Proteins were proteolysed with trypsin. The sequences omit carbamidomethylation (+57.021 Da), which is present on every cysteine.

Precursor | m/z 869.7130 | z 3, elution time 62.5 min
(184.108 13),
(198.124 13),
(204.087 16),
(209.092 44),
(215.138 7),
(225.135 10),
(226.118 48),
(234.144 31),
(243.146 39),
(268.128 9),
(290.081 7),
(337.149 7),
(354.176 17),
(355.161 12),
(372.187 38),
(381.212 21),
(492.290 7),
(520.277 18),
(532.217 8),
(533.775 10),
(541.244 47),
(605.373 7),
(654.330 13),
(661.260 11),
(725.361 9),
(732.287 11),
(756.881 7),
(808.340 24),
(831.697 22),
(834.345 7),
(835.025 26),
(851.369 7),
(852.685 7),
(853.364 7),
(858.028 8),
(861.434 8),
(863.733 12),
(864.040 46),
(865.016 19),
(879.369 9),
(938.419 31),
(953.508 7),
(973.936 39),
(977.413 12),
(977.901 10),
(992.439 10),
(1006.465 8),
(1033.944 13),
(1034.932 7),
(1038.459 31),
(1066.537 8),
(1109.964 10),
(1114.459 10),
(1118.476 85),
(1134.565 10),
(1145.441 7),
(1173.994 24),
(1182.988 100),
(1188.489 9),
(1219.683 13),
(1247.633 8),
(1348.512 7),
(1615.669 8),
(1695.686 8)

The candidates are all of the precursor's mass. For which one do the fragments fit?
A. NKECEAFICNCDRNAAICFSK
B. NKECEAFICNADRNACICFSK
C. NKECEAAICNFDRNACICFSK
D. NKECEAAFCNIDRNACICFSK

A
The b and y ion matches total 23 for A, 20 for B, 16 for C and 16 for D.

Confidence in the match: 99%
What each peak is:
1182.988,y19^2
1118.476,y18^2
226.118,b2-NH3
541.244,y4
864.040,precursor-NH3^3
243.146,b2
973.936,y16^2
372.187,b3
234.144,y2
1038.459,y17^2
938.419,y15^2
808.340,y13^2
1173.994,y19-H2O^2
831.697,y20^3
381.212,y3
354.176,b3-H2O
1033.944,b17^2
654.330,y5
977.413,b16^2
355.161,b3-NH3
661.260,b5
732.287,b6
225.135,b2-H2O
533.775,y9^2
1109.964,y18-NH3^2
992.439,b8
725.361,y6
879.369,b7
532.217,b4
1615.669,y13
1066.537,y9
851.369,a7
290.081,EC internal